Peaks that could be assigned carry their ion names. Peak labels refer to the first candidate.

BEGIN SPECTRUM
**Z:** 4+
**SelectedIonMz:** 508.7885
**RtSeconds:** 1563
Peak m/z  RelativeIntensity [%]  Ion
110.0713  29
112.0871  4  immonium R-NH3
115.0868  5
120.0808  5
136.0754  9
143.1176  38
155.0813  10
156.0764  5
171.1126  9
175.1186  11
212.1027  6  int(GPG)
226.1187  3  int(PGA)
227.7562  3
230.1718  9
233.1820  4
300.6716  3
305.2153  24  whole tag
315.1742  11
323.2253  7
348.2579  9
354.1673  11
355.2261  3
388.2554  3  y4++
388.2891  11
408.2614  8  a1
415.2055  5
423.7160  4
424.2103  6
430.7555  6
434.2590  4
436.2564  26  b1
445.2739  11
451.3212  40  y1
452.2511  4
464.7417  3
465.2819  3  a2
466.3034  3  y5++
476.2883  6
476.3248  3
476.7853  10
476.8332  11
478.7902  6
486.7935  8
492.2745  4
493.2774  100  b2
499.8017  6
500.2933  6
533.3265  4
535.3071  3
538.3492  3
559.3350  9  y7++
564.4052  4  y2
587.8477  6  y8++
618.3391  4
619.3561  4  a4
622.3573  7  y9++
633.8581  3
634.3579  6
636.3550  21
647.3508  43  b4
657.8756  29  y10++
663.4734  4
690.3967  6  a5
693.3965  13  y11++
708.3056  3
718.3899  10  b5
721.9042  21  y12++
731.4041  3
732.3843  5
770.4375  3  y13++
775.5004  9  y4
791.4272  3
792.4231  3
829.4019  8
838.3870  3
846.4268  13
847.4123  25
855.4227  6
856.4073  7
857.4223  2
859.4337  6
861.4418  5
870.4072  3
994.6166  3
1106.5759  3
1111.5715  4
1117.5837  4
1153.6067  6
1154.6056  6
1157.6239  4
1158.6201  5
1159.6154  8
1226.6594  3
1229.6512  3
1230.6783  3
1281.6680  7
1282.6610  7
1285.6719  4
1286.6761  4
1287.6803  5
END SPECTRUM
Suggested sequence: [TMTpro]-MGPGAAS[Dehydrated]GGERPNLK[TMTpro]
How sure: strong
Theoretical neutral mass: 2031.1181 Da
Precursor error: +3.4 ppm
Intensity explained: 43%
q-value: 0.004
Measured neutral mass: 2031.125 Da
Stretches of unproven order: G9-E10, P12-N13

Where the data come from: Derived from Homo sapiens. Sample conditions: material: cells. Proteins were subjected to digestion with trypsin. Which fragmentation method? HCD.